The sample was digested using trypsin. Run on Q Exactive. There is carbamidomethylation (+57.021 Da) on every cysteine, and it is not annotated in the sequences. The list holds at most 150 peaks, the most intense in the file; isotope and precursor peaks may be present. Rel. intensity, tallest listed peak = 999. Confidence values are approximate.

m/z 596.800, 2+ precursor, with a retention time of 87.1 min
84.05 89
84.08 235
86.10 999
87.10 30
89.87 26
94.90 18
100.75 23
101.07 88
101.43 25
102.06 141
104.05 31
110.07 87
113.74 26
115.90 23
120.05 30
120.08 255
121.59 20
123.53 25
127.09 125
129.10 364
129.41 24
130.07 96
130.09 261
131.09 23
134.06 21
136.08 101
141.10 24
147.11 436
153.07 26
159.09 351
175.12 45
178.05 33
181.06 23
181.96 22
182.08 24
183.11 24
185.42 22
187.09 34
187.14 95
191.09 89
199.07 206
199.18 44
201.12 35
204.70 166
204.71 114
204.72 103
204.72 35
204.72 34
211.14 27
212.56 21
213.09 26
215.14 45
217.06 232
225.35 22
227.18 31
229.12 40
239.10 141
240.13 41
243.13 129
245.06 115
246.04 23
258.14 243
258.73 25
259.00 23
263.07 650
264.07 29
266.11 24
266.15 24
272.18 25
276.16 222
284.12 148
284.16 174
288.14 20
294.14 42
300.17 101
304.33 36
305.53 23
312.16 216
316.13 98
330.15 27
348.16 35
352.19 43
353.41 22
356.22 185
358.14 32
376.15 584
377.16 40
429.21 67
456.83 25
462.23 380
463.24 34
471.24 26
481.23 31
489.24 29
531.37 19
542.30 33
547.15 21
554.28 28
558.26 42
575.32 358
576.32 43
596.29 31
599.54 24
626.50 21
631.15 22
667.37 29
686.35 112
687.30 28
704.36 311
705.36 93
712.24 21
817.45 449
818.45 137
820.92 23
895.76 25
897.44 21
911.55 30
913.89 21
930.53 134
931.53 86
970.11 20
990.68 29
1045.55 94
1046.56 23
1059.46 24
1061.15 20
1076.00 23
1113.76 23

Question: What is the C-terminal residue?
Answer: K (lysine).

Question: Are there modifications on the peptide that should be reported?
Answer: Yes. Present: oxidation on M1.

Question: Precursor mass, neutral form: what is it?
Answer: Mass (neutral) 1191.585 Da, computed as (m/z − 1.00728) × 2.

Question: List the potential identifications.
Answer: M(ox)DLLELWEK (confidence 99%)

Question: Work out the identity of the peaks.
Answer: y1+ 147.11, y2+ 276.16, y3+ 462.23, y4+ 575.32, y5+ 704.36, y6+ 817.45, y7+ 930.53, y8+ 1045.55, b2+ 263.07, b3+ 376.15, b4+ 489.24, y1-H2O+ 129.10, y1-NH3+ 130.09, y2-H2O+ 258.14, y5-H2O+ 686.35, b2-CH4SO+ 199.07, b2-H2O+ 245.06, b3-CH4SO+ 312.16, b3-H2O+ 358.14, b5-CH4SO+ 554.28, b6-CH4SO+ 667.37, a1+ 120.05, a3+ 348.16, internal-LL-CO 199.18, internal-DL-CO 201.12, internal-LE-CO 215.14, internal-LL 227.18, internal-DL 229.12, internal-LE 243.13, internal-LW-CO 272.18, internal-WE-CO 288.14, internal-LW 300.17, internal-WE 316.13, internal-LLE 356.22, internal-ELW 429.21, internal-DLLE 471.24, internal-LELW 542.30, internal-ELWE 558.26, imm E-H2O 84.05, imm K-NH3 84.08, imm L/I 86.10, imm E 102.06, imm M 104.05, imm W 159.09, imm L/I isotope 87.10, y1-NH3+ isotope 131.09, b2+ isotope 264.07, b3+ isotope 377.16, y3+ isotope 463.24, y4+ isotope 576.32, y5+ isotope 705.36, y6+ isotope 818.45, y7+ isotope 931.53, y8+ isotope 1046.56

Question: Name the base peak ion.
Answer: Identity of m/z 86.10: imm L/I - the immonium ion of leucine or isoleucine.

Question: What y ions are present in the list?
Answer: y1, y2, y3, y4, y5, y6, y7 and y8.

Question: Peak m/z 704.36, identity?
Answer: The ion at m/z 704.36 is y5+, corresponding to the last 5 residues (ELWEK), charge 1+.